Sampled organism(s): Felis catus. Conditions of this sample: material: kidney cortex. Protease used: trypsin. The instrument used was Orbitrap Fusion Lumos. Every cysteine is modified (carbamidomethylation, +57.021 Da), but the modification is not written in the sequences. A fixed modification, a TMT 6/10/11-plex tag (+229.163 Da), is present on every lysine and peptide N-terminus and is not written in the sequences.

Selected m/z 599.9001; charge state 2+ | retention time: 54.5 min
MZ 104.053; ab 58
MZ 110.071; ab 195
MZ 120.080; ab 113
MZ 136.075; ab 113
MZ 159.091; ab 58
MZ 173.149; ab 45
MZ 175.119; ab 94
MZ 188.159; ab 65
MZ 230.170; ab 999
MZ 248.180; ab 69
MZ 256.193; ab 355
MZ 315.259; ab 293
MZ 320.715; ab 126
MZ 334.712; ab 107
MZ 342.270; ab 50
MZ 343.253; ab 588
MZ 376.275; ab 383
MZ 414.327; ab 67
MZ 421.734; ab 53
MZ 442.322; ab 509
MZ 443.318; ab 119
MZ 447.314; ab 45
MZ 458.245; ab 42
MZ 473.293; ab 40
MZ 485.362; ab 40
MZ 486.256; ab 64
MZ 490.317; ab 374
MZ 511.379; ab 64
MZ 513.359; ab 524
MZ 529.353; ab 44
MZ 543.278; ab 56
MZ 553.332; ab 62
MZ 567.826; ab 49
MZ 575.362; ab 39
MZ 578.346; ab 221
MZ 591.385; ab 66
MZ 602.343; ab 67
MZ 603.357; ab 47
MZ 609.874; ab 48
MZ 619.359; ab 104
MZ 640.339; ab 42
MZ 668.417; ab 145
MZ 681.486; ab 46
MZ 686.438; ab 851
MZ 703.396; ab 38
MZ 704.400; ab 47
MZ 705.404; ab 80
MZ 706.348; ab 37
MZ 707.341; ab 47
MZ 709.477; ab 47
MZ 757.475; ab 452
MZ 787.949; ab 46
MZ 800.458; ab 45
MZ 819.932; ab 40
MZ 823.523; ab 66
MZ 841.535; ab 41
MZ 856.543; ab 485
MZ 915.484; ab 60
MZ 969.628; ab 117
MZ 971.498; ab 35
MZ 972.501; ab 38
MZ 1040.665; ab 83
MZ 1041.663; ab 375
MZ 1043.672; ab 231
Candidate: IVAPVNK
Confidence: 0.95
Could also be: none in contention
Modified residues: only the fixed ones; Molecular formula: C50[13C]8H101N11[15N]2O13; Measured neutral mass: 1197.786 Da; Cleavage: one end was not made by the enzyme
Peaks accounted for: 230.170 (cleaved tag); 686.438 (y4); 343.253 (b1); 513.359 (b3); 442.322 (b2); 856.543 (y6); 757.475 (y5); 376.275 (y1); 490.317 (y2); 315.259 (a1); 414.327 (a2); 591.385 (precursor-NH3²⁺); 823.523 (b6); 709.477 (b5); 681.486 (a5); 473.293 (y2-NH3); 485.362 (a3)